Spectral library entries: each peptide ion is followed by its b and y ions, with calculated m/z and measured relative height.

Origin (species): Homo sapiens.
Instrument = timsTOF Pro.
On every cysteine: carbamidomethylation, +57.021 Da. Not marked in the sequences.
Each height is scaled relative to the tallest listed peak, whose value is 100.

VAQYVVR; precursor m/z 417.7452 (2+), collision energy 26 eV
274.187 29 y2
373.256 47 y3
462.235 25 b4
536.319 91 y4
664.378 100 y5
735.415 90 y6

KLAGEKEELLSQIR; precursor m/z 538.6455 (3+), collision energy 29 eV
288.203 38 y2
313.223 48 b3
370.245 5 b4
378.716 52 b7++
416.262 51 y3
443.237 17 b8++
499.287 41 b5
503.294 100 y4
558.325 41 y9++
616.378 66 y5
627.382 46 b6
651.357 58 y11++
686.875 89 y12++
729.462 47 y6
743.417 5 y13++
756.425 23 b7
858.504 9 y7
987.547 9 y8

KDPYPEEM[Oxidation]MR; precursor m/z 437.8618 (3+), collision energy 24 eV
227.101 99 y3++
244.129 81 b2
306.159 61 y2
341.182 91 b3
404.670 88 y6++
430.195 71 b7++
453.195 49 y3
504.245 100 b4
582.237 48 y4
601.298 48 b5
711.280 91 y5
730.341 91 b6
808.333 66 y6

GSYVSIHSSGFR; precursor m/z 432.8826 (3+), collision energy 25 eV
345.670 84 y6++
379.209 91 y3
402.212 100 y7++
445.728 99 y8++
466.241 58 y4
488.230 37 b10++
494.225 15 b5
495.262 77 y9++
553.273 96 y5
576.793 87 y10++
690.332 53 y6
803.416 57 y7
890.448 40 y8
989.516 64 y9

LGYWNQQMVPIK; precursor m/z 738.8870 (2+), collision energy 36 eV
260.197 15 y2
334.176 21 b3
357.250 100 y3
456.318 46 y4
520.255 9 b4
587.359 54 y5
634.298 30 b5
715.417 43 y6
762.357 39 b6
843.476 37 y7
890.416 6 b7
957.519 51 y8
1021.456 15 b8
1120.524 8 b9
1143.598 20 y9
1330.661 3 b11
1363.683 6 y11

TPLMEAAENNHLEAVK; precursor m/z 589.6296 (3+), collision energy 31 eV
312.192 50 b3
317.218 52 y3
443.232 62 b4
446.261 83 y4
462.749 53 y8++
559.345 53 y5
562.788 40 y10++
572.275 97 b5
598.307 50 y11++
604.772 49 b11++
643.312 15 b6
661.314 48 b12++
662.828 51 y12++
696.404 6 y6
728.348 100 y13++
761.354 67 b14++
784.891 34 y14++
810.447 46 y7
833.417 63 y15++
924.490 43 y8
957.435 60 b9
1124.569 31 y10
1195.607 17 y11

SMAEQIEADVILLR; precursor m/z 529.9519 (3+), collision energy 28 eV
419.159 59 b4
613.440 37 y5
660.302 48 b6
728.466 100 y6
928.546 41 y8

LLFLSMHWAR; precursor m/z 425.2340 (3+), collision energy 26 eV
246.156 100 y2
432.235 48 y3
450.729 74 y7++
524.263 76 y8++
569.294 41 y4
787.367 38 y6

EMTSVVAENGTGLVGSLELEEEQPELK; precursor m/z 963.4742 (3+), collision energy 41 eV
260.197 39 y2
261.090 39 b2
362.138 30 b3
389.239 37 y3
449.170 34 b4
486.292 100 y4
501.243 26 y8++
548.238 33 b5
614.351 38 y5
622.306 8 y10++
647.307 34 b6
678.848 38 y11++
718.344 20 b7
722.364 26 y12++
743.393 42 y6
847.387 23 b8
872.436 44 y7
885.462 21 y16++
935.986 28 y17++
961.430 19 b9
964.497 17 y18++
1001.479 72 y8
1018.451 29 b10
1021.518 26 y19++
1114.563 40 y9
1121.558 33 y21++
1171.092 42 y22++
1176.520 25 b12
1243.605 18 y10
1289.604 19 b13
1443.721 4 y12
1500.743 5 y13

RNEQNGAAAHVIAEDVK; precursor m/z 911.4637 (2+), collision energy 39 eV
361.208 46 y3
490.251 94 y4
561.288 95 y5
642.295 53 b5
674.372 42 y6
770.354 43 b7
773.440 56 y7
841.391 62 b8
910.499 62 y8
912.428 100 b9

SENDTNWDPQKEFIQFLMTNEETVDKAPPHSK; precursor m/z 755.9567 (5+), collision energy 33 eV
331.125 33 b3
371.204 24 y3
446.152 37 b4
468.257 57 y4
565.309 100 y5
604.817 44 y11++
636.346 37 y6
658.281 46 b11++
661.242 30 b6
669.338 54 y12++
726.360 71 y13++
764.441 85 y7
776.884 44 y14++
796.337 60 b13++
842.404 60 y15++
847.322 28 b7
852.879 39 b14++
879.468 41 y8
898.946 60 y16++
916.908 35 b15++
962.349 33 b8
972.480 17 y17++
978.537 21 y9
990.442 32 b16++
1036.510 40 y18++
1079.584 25 y10
1208.627 20 y11
1295.155 26 y22++
1444.598 19 b12

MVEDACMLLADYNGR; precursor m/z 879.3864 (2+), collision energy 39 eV
346.183 29 y3
360.159 36 b3
475.186 50 b4
509.247 26 y4
546.223 40 b5
624.274 70 y5
695.311 100 y6
706.253 28 b6
808.395 88 y7
837.294 50 b7
921.479 28 y8
950.378 25 b8
1052.519 33 y9
1063.462 16 b9
1134.499 8 b10
1212.550 33 y10
1249.526 18 b11
1283.587 18 y11
1398.614 22 y12
1527.657 13 y13